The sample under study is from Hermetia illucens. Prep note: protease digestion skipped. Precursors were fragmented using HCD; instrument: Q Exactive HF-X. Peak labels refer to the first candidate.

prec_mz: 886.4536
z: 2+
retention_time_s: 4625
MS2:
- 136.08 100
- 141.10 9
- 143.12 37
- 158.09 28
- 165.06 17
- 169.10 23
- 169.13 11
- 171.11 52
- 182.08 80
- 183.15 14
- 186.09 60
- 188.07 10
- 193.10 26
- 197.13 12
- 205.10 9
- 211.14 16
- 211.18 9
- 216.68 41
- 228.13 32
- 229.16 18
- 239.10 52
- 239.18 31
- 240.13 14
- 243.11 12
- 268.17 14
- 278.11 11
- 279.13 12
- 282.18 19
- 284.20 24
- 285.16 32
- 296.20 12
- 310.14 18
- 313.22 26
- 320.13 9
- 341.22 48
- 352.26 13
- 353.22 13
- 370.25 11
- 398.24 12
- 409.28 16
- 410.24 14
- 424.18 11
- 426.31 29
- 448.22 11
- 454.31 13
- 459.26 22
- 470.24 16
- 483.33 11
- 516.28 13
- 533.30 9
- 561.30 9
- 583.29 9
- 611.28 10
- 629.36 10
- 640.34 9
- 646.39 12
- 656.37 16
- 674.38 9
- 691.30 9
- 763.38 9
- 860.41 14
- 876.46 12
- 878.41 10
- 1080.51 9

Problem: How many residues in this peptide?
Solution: A total of 18 residues.

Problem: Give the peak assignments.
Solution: 136.08 -> imm(Y), 143.12 -> a2, 171.11 -> b2, 182.08 -> y1, 228.13 -> internal GLG, 239.10 -> y2, 243.11 -> internal NAG, 278.11 -> internal GYG, 284.20 -> b3, 285.16 -> internal GIN, 310.14 -> y3, 313.22 -> a4, 341.22 -> b4, 398.24 -> internal INGL, 424.18 -> y4, 426.31 -> a5, 448.22 -> internal YGIN, 454.31 -> b5, 656.37 -> b7-H2O, 691.30 -> y7-NH3, 876.46 -> b9-H2O

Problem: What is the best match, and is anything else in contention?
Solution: GLLGLGYGYGINGLNAGY
Reliability: very high

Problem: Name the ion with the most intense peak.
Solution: The peak at m/z 136.08 comes from imm(Y), that is, the immonium ion of tyrosine.